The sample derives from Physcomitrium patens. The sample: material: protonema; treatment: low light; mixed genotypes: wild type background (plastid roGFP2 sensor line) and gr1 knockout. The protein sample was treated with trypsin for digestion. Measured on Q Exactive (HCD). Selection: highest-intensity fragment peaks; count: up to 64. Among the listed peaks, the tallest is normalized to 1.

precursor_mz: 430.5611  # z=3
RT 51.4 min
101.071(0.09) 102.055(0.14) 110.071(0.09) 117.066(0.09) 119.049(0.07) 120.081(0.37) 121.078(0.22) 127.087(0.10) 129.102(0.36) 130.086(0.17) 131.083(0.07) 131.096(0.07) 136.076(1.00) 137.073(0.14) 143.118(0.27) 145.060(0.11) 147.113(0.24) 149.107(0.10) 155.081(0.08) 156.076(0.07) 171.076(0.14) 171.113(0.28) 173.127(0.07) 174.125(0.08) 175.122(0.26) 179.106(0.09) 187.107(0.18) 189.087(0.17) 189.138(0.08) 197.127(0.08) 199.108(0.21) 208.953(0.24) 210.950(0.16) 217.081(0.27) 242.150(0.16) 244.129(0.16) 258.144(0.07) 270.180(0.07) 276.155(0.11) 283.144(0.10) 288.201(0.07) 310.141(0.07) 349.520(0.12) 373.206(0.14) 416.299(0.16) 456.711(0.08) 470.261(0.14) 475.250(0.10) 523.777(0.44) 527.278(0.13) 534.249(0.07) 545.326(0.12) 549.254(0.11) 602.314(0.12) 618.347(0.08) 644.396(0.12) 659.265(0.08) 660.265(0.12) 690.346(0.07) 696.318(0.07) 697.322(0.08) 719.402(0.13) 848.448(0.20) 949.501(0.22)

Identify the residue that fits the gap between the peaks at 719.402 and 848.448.
The step is 129.046; glutamate (E) has residue mass 129.043 and matches it.

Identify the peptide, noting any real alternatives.
SGVPTETSDLRK [0.99]

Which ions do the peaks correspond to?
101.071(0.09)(unknown) 102.055(0.14)(immonium E) 110.071(0.09)(unknown) 117.066(0.09)(a(2)) 119.049(0.07)(unknown) 120.081(0.37)(unknown) 121.078(0.22)(unknown) 127.087(0.10)(unknown) 129.102(0.36)(y(1)-18) 130.086(0.17)(y(1)-17) 131.083(0.07)(unknown) 131.096(0.07)(unknown) 136.076(1.00)(unknown) 137.073(0.14)(unknown) 143.118(0.27)(unknown) 145.060(0.11)(b(2)) 147.113(0.24)(y(1)) 149.107(0.10)(unknown) 155.081(0.08)(unknown) 156.076(0.07)(unknown) 171.076(0.14)(unknown) 171.113(0.28)(unknown) 173.127(0.07)(unknown) 174.125(0.08)(unknown) 175.122(0.26)(unknown) 179.106(0.09)(unknown) 187.107(0.18)(unknown) 189.087(0.17)(unknown) 189.138(0.08)(unknown) 197.127(0.08)(unknown) 199.108(0.21)(unknown) 208.953(0.24)(unknown) 210.950(0.16)(unknown) 217.081(0.27)(unknown) 242.150(0.16)(unknown) 244.129(0.16)(b(3)) 258.144(0.07)(unknown) 270.180(0.07)(unknown) 276.155(0.11)(unknown) 283.144(0.10)(unknown) 288.201(0.07)(unknown) 310.141(0.07)(unknown) 349.520(0.12)(y(9)(3+)) 373.206(0.14)(unknown) 416.299(0.16)(y(3)) 456.711(0.08)(unknown) 470.261(0.14)(unknown) 475.250(0.10)(y(8)(2+)) 523.777(0.44)(y(9)(2+)) 527.278(0.13)(unknown) 534.249(0.07)(unknown) 545.326(0.12)(unknown) 549.254(0.11)(unknown) 602.314(0.12)(unknown) 618.347(0.08)(y(5)) 644.396(0.12)(unknown) 659.265(0.08)(unknown) 660.265(0.12)(unknown) 690.346(0.07)(unknown) 696.318(0.07)(unknown) 697.322(0.08)(unknown) 719.402(0.13)(y(6)) 848.448(0.20)(y(7)) 949.501(0.22)(y(8))